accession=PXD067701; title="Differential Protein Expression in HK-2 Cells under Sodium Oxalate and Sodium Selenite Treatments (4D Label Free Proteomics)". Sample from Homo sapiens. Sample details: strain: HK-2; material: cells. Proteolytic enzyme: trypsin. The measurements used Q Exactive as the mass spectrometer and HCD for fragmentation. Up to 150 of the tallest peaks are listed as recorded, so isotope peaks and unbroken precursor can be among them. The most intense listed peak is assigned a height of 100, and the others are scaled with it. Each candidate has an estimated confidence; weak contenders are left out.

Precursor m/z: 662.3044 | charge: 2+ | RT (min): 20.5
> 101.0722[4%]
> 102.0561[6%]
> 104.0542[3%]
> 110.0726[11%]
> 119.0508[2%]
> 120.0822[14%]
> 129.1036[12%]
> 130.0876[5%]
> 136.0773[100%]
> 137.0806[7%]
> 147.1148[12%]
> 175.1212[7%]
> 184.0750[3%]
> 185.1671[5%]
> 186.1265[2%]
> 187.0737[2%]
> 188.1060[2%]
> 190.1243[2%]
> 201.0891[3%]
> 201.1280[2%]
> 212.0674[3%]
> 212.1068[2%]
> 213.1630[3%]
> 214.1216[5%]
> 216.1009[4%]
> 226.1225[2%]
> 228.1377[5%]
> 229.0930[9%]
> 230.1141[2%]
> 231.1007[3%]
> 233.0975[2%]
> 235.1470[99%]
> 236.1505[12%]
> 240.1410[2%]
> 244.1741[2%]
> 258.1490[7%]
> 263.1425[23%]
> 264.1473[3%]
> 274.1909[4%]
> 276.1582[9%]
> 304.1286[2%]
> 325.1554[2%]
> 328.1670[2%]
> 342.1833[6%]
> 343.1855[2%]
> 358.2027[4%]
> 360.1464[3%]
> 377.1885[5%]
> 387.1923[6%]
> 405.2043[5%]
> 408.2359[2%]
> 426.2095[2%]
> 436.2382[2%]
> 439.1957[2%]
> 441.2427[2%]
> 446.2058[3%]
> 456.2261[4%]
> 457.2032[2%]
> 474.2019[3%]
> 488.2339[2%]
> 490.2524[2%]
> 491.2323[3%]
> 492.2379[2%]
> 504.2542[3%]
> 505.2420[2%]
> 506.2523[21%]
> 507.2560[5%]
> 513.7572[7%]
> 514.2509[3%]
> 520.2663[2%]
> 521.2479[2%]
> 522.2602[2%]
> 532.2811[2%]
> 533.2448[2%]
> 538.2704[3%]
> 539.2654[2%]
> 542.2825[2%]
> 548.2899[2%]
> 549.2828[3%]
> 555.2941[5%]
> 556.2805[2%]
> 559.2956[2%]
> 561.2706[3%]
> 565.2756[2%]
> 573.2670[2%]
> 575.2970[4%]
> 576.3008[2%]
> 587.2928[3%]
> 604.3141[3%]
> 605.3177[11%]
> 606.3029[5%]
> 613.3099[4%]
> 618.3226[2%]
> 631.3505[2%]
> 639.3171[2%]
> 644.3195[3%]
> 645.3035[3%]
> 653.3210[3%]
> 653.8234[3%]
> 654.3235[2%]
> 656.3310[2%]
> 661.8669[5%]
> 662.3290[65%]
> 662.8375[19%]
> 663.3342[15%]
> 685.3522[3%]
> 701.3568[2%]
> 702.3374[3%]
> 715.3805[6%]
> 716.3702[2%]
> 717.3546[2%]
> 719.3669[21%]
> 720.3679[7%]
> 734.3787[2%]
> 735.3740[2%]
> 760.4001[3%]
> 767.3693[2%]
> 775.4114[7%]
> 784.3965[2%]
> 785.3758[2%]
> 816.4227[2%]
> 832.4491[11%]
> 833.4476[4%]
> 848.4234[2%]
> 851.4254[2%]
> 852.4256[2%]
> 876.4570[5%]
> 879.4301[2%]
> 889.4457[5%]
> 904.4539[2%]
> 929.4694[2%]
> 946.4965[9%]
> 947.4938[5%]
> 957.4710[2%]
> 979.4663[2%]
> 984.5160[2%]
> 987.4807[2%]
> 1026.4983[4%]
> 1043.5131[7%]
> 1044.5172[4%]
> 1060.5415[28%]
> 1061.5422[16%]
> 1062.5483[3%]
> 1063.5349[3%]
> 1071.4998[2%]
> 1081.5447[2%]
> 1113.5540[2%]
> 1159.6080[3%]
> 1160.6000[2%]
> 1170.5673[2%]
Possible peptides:
* NTEMYHEIMR	0.60
* something else	0.40
Matched peaks: 102.0561 immonium E, 104.0542 immonium M, 110.0726 immonium H, 136.0773 immonium Y, 137.0806 immonium Y iso1, 175.1212 y1, 188.1060 a2, 216.1009 b2, 548.2899 y4, 685.3522 y5, 848.4234 y6, 979.4663 y7